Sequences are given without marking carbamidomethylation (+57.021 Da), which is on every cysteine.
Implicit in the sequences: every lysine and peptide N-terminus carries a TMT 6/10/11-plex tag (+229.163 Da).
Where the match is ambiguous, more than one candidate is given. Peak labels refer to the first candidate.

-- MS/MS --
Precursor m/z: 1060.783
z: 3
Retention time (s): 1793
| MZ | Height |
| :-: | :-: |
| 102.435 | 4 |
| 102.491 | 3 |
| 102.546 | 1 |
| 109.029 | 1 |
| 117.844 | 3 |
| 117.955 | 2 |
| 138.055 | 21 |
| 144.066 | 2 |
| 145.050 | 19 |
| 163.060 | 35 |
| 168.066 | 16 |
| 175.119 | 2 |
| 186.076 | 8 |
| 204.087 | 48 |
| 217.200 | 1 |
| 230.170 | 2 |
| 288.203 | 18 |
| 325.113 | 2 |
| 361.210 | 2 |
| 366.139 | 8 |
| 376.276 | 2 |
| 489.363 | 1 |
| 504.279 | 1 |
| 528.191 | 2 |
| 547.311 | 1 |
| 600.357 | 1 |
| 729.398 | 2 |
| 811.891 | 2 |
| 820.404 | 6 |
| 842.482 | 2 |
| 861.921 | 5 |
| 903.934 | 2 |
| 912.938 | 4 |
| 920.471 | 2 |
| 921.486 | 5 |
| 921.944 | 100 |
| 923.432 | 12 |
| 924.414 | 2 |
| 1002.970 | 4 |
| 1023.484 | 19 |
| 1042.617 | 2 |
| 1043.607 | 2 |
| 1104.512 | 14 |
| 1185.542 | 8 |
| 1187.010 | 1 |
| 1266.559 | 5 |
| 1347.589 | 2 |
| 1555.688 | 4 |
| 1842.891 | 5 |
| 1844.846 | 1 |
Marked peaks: 138.055 (HexNAc fragment oxonium), 144.066 (HexNAc fragment oxonium), 168.066 (HexNAc-2H2O oxonium), 175.119 (y1), 186.076 (HexNAc-H2O oxonium), 204.087 (HexNAc oxonium), 230.170 (whole tag), 288.203 (y2), 361.210 (b1), 366.139 (HexHexNAc oxonium), 504.279 (y4), 528.191 (Hex2HexNAc oxonium), 547.311 (b3), 820.404 (Y0++), 921.944 (Y1++), 1023.484 (Y2++), 1104.512 (Y3++), 1185.542 (Y4++), 1266.559 (Y5++), 1842.891 (Y1)
Sequences that fit:
* MSVCTDN[+1540.5285]VTDLR (prob. 0.90)
Chemical formula: C121[13C]4H211N20[15N]O69S2 | Calculated monoisotopic mass: 3179.3193 Da | Explained intensity: 69% | Bond coverage: 5 of 11 | Source protein: Endosome-lysosome associated apoptosis and autophagy regulator 1 (Elapor1, F1MAB2) | Location: 711-722 | Protein's organism: Rattus norvegicus | Precursor neutral mass: 3179.327 Da

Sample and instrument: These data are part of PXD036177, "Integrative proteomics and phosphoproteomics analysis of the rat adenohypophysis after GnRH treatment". The sample analysed here came from Rattus norvegicus. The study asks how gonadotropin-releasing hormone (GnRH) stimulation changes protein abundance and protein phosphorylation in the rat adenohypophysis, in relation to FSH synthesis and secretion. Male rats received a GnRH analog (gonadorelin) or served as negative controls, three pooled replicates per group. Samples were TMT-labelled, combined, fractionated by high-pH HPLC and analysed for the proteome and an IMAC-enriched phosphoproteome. The sample: material: adenohypophysis; multiplexed conditions: negative control and GnRH (gonadorelin) treated. The proteins had been digested by trypsin. The instrument in this experiment was Q Exactive HF; ions were fragmented by HCD.